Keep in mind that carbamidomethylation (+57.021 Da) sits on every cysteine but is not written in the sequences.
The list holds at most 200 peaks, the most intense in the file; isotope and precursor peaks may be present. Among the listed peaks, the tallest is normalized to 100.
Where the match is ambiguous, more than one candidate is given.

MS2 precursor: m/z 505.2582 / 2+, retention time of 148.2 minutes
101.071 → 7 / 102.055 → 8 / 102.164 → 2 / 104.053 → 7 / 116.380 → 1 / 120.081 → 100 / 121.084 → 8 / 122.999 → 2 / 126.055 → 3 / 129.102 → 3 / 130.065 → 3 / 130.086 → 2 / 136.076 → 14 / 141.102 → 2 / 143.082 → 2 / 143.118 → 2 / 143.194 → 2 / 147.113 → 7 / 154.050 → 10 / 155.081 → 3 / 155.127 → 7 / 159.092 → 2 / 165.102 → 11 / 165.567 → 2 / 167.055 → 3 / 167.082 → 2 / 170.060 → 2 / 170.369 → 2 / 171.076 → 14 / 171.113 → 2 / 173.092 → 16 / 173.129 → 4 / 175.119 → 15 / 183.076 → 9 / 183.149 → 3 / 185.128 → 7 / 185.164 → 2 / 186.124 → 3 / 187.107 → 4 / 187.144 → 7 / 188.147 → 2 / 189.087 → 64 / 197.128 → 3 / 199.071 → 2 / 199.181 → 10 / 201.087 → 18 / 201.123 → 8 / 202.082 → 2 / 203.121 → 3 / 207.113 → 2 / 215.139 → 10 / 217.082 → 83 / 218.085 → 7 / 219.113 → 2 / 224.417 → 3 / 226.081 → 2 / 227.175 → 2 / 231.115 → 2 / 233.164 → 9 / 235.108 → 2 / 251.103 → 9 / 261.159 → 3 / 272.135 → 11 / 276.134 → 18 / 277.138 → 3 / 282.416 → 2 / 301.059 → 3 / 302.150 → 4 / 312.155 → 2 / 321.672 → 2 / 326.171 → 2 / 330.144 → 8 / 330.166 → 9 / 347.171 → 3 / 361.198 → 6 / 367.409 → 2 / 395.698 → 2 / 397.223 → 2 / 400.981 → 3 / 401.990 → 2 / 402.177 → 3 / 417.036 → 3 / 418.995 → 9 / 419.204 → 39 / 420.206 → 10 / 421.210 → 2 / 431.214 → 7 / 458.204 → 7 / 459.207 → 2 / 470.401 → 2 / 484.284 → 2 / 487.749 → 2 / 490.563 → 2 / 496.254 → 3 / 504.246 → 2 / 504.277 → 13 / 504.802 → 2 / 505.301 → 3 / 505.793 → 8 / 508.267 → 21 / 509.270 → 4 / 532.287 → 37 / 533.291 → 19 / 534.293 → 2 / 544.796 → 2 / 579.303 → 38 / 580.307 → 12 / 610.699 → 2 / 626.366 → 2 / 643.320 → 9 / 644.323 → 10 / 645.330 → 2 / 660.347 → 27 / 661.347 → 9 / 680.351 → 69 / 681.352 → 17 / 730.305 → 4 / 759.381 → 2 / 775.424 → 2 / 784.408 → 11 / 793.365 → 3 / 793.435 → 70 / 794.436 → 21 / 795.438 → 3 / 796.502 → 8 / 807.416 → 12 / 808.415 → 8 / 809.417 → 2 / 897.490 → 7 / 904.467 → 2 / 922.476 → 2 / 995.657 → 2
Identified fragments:
* 175.12 = y_1 +R
* 361.20 = y_2 +W
* 508.27 = y_3 +F
* 579.30 = y_4 +A
* 680.35 = y_5 +T
* 793.44 = y_6 +L
* 397.22 = y_6++
* 922.48 = y_7 +E
* 217.08 = b_2 +SE
* 330.17 = b_3 +L
* 431.21 = b_4 +T
* 775.42 = y_6-H2O
* 904.47 = y_7-H2O
* 199.07 = b_2-H2O
* 312.16 = b_3-H2O
* 189.09 = a_2
* 496.25 = prec-H2O++
* 155.08 = internal-TA-H2O
* 173.09 = internal-TA
* 187.14 = internal-LT-CO
* 197.13 = internal-LT-H2O
* 215.14 = internal-LT
* 219.11 = internal-AF
* 102.06 = immonium E
* 120.08 = immonium F
* 159.09 = immonium W
* 121.08 = immonium F M+1
* 188.15 = internal-LT-CO M+1
* 218.09 = b_2 M+1
* 509.27 = y_3 M+1
* 580.31 = y_4 M+1
* 681.35 = y_5 M+1
* 794.44 = y_6 M+1
* 795.44 = y_6 M+2
Best hit: SELTAFWR - almost certain
PTMs: none; Precursor error: -1.0 ppm; Protein: Guanine nucleotide exchange factor C9orf72 (C9orf72, Q96LT7); Position in protein: 334-341; Species: Homo sapiens; Precursor neutral mass: 1008.502 Da

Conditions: Derived from Homo sapiens. The sample: material: cells; strain: 143B.TK- and its rho0 derivative (mixed); method: SILAC labelling, Q Exactive; silac mix: rho0 cells versus parental 143B.TK- cells. Digestion: trypsin. Fragmentation was done with HCD.